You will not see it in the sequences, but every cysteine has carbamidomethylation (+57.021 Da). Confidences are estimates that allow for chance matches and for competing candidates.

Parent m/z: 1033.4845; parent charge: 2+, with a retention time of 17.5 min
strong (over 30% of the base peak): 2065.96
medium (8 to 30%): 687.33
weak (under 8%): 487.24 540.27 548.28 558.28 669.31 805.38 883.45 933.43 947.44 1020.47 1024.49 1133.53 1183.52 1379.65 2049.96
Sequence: TAAAATAEPVYSGAGEAASSGAR (prob. 0.90)
Monoisotopic mass: 2064.9712 Da; Matched intensity: 99%; Cleavages seen: 9 of 22; Source protein: Electron transfer protein 1, mitochondrial (PDIGIT_LOCUS4974, A0A9W4XNW5); Taxon: Periconia digitata; Measured neutral mass: 2064.954 Da; Order not shown by the fragments: T1-A2, A3-T6, P9-V10, G13-A14, G15-A17, A18-R23
Marked peaks:
2065.96  p
687.33  b8
1379.65  y15
558.28  b7
1024.49  p-H2O^2
669.31  b8-H2O
540.27  b7-H2O
933.43  y11
883.45  b10
1020.47  y12
805.38  y9
548.28  y6
1183.52  y13
487.24  b6
947.44  y21^2
1133.53  b12

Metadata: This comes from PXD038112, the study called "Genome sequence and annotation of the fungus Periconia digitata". The sample was obtained from Periconia digitata. Sample details: strain: Y3 (CNCM I-4278); material: mycelium. The digesting enzyme was trypsin. Measured on timsTOF Pro.